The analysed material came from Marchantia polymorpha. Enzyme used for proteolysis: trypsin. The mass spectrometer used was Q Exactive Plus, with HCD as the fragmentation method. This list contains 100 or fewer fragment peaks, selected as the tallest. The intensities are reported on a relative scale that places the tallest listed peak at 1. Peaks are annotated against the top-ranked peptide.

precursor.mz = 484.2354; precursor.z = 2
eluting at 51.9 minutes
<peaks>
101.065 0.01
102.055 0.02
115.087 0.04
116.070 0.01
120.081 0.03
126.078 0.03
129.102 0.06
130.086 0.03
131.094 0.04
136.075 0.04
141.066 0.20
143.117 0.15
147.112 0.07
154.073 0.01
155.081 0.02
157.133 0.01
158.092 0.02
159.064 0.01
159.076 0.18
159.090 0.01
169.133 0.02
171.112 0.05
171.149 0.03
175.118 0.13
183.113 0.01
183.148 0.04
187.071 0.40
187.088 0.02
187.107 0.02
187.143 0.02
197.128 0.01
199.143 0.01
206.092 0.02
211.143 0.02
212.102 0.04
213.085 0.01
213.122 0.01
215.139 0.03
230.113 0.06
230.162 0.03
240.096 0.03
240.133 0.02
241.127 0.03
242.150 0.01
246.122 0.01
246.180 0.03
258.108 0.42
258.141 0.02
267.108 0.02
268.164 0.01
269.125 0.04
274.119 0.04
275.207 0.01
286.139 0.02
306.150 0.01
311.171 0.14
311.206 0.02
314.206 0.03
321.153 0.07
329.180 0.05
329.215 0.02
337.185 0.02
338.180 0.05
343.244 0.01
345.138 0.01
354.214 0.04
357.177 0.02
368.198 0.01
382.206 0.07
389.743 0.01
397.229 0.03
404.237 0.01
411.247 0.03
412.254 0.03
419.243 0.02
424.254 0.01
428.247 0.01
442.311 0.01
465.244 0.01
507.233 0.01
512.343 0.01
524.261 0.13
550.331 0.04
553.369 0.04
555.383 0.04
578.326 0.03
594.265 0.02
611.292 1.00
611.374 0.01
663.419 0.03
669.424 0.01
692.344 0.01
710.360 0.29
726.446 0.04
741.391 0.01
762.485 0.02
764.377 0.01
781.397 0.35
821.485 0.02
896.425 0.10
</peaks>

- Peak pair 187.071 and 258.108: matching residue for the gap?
  Gap: 71.037 | Match: alanine (A) | Residue mass: 71.037

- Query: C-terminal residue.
  Arginine [R].

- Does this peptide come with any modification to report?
  No.

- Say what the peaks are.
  {"136.075": "Imm-Y", "143.117": "int(AV-28)", "158.092": "y1-17", "159.076": "a2", "159.090": "Imm-W", "171.112": "int(AV)", "175.118": "y1", "187.071": "b2", "187.107": "int(VS)", "230.113": "a3", "240.096": "b3-18", "246.122": "int(SW-28)", "258.108": "b3", "274.119": "int(SW)", "286.139": "int(DAV)", "306.150": "y4^2", "321.153": "y2-17", "329.180": "a4", "338.180": "y2", "357.177": "b4", "507.233": "y3-17", "524.261": "y3", "594.265": "y4-17", "611.292": "y4", "692.344": "y5-18", "710.360": "y5", "764.377": "y6-17", "781.397": "y6", "896.425": "y7"}

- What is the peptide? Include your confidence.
  ADAVSWYR (99%)

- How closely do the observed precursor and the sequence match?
  Calculated m/z 484.2352 implies an error of +0.3 ppm.

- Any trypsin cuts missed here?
  No missed sites.

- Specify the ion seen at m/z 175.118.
  m/z 175.118, ion y1, the last residue (R), charge 1+.

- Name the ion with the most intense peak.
  At m/z 611.292 the ion is y4, which denotes the last 4 residues (SWYR), charge 1+.